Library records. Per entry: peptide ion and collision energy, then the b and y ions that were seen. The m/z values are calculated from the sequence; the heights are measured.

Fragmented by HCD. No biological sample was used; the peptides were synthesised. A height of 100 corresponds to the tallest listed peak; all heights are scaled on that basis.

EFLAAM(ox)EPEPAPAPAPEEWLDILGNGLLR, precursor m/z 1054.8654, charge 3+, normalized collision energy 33
175.119	34 [y1]
277.118	12 [b2]
288.203	13 [y2]
390.202	9 [b3]
401.287	4 [y3]
458.309	11 [y4]
461.239	5 [b4]
532.277	6 [b5]
572.352	19 [y5]
629.373	100 [y6]
679.312	9 [b6]
742.457	63 [y7]
808.355	21 [b7]
812.938	15 [y14++]
855.541	41 [y8]
896.983	7 [y16++]
905.407	3 [b8]
932.502	4 [y17++]
970.568	81 [y9]
981.028	9 [y18++]
1034.450	10 [b9]
1065.073	2 [y20++]
1083.652	50 [y10]
1131.503	3 [b10]
1202.540	24 [b11]
1242.642	3 [y23++]
1269.731	31 [y11]
1370.630	15 [b13]
1398.774	21 [y12]
1527.817	8 [y13]
1538.720	6 [b15]
1624.869	41 [y14]
1695.906	8 [y15]
1792.959	15 [y16]
1863.996	2 [y17]
1961.049	3 [y18]

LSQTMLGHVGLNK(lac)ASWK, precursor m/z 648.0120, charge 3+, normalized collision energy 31
147.113	65 [y1]
201.123	100 [b2]
329.182	26 [b3]
333.192	12 [y2]
403.214	10 [y6++]
420.224	19 [y3]
491.261	12 [y4]
606.330	15 [y10++]
634.841	4 [y11++]
691.383	2 [y12++]
805.420	5 [y6]
805.422	5 [b15++]
868.435	2 [b8]
871.456	37 [y15++]
967.503	4 [b9]
975.526	15 [y8]
1074.594	22 [y9]
1211.653	6 [y10]
1251.651	2 [b12]
1268.675	12 [y11]

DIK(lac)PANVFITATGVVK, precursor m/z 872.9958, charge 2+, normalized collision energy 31
147.113	13 [y1]
229.118	38 [b2]
246.181	8 [y2]
345.250	2 [y3]
402.271	5 [y4]
429.234	71 [b3]
503.319	6 [y5]
574.356	11 [y6]
597.324	5 [b5]
658.882	16 [y13++]
672.364	3 [b12++]
675.404	24 [y7]
758.940	17 [y14++]
788.488	27 [y8]
935.556	71 [y9]
957.504	1 [b8]
1034.625	14 [y10]
1148.667	17 [y11]
1219.704	3 [y12]
1316.757	100 [y13]
1343.721	3 [b12]
1516.873	1 [y14]

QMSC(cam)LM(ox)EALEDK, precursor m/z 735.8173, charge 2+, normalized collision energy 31
147.113	80 [y1]
260.106	27 [b2]
262.140	100 [y2]
347.138	13 [b3]
391.182	42 [y3]
426.194	12 [y7++]
482.736	31 [y8++]
504.266	40 [y4]
562.752	12 [y9++]
575.304	40 [y5]
704.346	44 [y6]
851.382	75 [y7]
964.466	39 [y8]
1080.452	1 [b9]
1211.528	4 [y10]

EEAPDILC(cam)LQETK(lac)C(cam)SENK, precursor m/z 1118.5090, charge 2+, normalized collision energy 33
147.113	27 [y1]
259.092	95 [b2]
261.156	77 [y2]
330.130	57 [b3]
477.230	100 [y4]
542.209	29 [b5]
655.293	63 [b6]
768.377	33 [b7]

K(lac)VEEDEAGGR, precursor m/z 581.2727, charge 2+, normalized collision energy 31
175.119	62 [y1]
232.140	5 [y2]
245.124	5 [y5++]
289.162	9 [y3]
300.192	35 [b2]
337.156	2 [b5++]
360.199	13 [y4]
367.159	2 [y7++]
429.234	10 [b3]
465.706	3 [b8++]
489.242	21 [y5]
494.217	5 [b9++]
558.277	1 [b4]
604.269	17 [y6]
673.304	2 [b5]
733.311	12 [y7]
802.346	12 [b6]
862.354	100 [y8]
961.422	29 [y9]